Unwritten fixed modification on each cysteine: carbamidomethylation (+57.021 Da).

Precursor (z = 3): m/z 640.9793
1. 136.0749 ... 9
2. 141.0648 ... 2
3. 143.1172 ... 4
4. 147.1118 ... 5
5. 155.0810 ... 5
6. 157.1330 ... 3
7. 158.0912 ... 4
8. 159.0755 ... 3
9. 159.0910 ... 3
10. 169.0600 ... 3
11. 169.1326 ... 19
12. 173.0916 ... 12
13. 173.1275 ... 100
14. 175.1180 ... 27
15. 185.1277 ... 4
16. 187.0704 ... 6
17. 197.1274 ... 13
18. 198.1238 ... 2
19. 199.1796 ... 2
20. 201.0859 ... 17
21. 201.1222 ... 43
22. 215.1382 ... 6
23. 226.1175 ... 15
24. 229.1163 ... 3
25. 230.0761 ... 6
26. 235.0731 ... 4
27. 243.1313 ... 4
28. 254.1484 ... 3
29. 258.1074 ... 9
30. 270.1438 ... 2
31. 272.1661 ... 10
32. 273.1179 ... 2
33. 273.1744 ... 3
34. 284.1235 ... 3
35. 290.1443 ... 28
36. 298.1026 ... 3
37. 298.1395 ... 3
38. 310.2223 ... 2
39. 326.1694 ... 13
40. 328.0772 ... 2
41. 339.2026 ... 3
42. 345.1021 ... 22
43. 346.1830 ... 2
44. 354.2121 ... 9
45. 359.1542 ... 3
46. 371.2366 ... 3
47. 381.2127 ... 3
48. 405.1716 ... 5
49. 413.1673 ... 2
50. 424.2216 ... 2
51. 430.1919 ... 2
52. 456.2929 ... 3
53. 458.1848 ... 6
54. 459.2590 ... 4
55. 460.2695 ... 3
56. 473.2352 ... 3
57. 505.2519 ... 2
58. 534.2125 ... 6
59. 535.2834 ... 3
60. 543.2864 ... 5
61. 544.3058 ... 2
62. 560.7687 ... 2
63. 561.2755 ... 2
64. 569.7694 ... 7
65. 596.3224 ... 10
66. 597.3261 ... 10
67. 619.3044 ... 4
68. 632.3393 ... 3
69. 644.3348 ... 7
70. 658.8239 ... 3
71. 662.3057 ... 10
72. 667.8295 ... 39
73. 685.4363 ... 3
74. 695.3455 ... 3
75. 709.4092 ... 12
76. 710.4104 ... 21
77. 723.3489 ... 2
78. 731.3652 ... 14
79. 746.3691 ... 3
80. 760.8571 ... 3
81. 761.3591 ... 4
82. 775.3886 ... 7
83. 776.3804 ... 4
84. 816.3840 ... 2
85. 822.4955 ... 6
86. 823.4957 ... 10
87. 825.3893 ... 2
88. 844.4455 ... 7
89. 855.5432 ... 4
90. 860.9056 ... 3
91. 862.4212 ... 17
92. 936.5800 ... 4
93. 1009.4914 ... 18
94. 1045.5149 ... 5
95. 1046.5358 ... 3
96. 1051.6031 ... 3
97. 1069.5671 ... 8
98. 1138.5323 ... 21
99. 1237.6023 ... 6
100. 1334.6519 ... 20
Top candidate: SLAEGEPVEFSIKEDDR, probability 0.99
Modifications: none
Precursor error: +2.5 ppm
Intensity explained: 62%
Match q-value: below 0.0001
Protein: CSD domain-containing protein (PHATRDRAFT_12737, B7G0Q6)
Position in protein: 46-62
Fragment matches: y1 at 175.12 | y2 at 290.14 | y3 at 405.17 | y4 at 534.21 | y5 at 662.31 | y6 at 775.39 | y7 at 862.42 | y8 at 1009.49 | y8²⁺ at 505.25 | y9 at 1138.53 | y9²⁺ at 569.77 | y10 at 1237.60 | y10²⁺ at 619.30 | y11 at 1334.65 | y11²⁺ at 667.83 | y13²⁺ at 760.86 | y14²⁺ at 825.39 | y15²⁺ at 860.91 | b2 at 201.12 | b15²⁺ at 816.38 | y1-NH3 at 158.09 | y2-NH3 at 273.12 | y9-H2O²⁺ at 560.77 | y11-H2O²⁺ at 658.82 | y12-H2O²⁺ at 723.35 | b3-H2O at 254.15 | a2 at 173.13 | internal LA-CO at 157.13 | internal EG-CO at 159.08 | internal EG-H2O at 169.06 | internal PV-CO at 169.13 | internal AE-CO at 173.09 | internal LA at 185.13 | internal EG at 187.07 | internal PV at 197.13 | internal AE at 201.09 | internal VE at 229.12 | internal AEG at 258.11 | internal GEP at 284.12 | internal EPV at 326.17 | internal EGEP at 413.17 | internal PVEF at 473.24 | y9-H2O²⁺ iso1 at 561.28 | y13²⁺ iso1 at 761.36

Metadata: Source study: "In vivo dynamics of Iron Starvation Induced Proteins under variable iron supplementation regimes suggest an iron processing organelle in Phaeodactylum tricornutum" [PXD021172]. The sample was prepared from Phaeodactylum tricornutum. Sample details: material: cells. The protein sample was treated with trypsin for digestion. The measurements were made on Q Exactive Plus.